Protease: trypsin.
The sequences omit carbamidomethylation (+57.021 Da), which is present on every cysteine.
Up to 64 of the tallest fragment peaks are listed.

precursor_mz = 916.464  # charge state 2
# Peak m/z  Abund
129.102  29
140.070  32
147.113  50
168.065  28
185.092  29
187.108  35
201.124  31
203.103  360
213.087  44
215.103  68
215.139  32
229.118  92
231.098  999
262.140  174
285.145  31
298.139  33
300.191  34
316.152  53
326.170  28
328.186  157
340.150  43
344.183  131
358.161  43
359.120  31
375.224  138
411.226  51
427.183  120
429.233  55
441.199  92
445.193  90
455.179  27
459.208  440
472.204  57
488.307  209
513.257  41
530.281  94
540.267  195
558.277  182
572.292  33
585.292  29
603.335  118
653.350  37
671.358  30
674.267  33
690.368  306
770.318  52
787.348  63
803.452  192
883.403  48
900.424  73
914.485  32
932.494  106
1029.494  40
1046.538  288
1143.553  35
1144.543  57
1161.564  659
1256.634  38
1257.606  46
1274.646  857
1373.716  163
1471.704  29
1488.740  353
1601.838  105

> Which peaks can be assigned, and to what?
| m/z | ion |
|---|---|
| 147.113 | y1 |
| 262.140 | y2 |
| 375.224 | y3 |
| 488.307 | y4 |
| 603.335 | y5 |
| 690.368 | y6 |
| 803.452 | y7 |
| 932.494 | y8 |
| 1046.538 | y9 |
| 1161.564 | y10 |
| 1274.646 | y11 |
| 1373.716 | y12 |
| 1488.740 | y13 |
| 1601.838 | y14 |
| 231.098 | b2 |
| 344.183 | b3 |
| 459.208 | b4 |
| 558.277 | b5 |
| 671.358 | b6 |
| 900.424 | b8 |
| 129.102 | y1-18 |
| 914.485 | y8-18 |
| 1143.553 | y10-18 |
| 1144.543 | y10-17 |
| 1256.634 | y11-18 |
| 1471.704 | y13-17 |
| 213.087 | b2-18 |
| 326.170 | b3-18 |
| 441.199 | b4-18 |
| 540.267 | b5-18 |
| 653.350 | b6-18 |
| 883.403 | b8-17 |
| 203.103 | a2 |
| 530.281 | a5 |
| 187.108 | int. DV-28 |
| 201.124 | int. LS |
| 215.103 | int. DV |
| 229.118 | int. ID |
| 298.139 | int. LSD-18 |
| 316.152 | int. LSD |
| 328.186 | int. IDV |
| 340.150 | int. EID-18 |
| 358.161 | int. EID |
| 359.120 | int. DNE |
| 429.233 | int. LSDL |
| 445.193 | int. ELSD |
| 472.204 | int. LDNE |

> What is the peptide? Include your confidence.
TEIDVLDNELSDLLDK, secure

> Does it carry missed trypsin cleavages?
The peptide contains none.

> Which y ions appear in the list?
y1, y2, y3, y4, y5, y6, y7, y8, y9, y10, y11, y12, y13 and y14.

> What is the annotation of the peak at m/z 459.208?
mz=459.208; ion=b4; description=the first 4 residues (TEID), charge 1+

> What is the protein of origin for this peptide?
chorismate mutase (F7218_00940, A0A086RSR3, Helicobacter pylori), residues 14 to 29.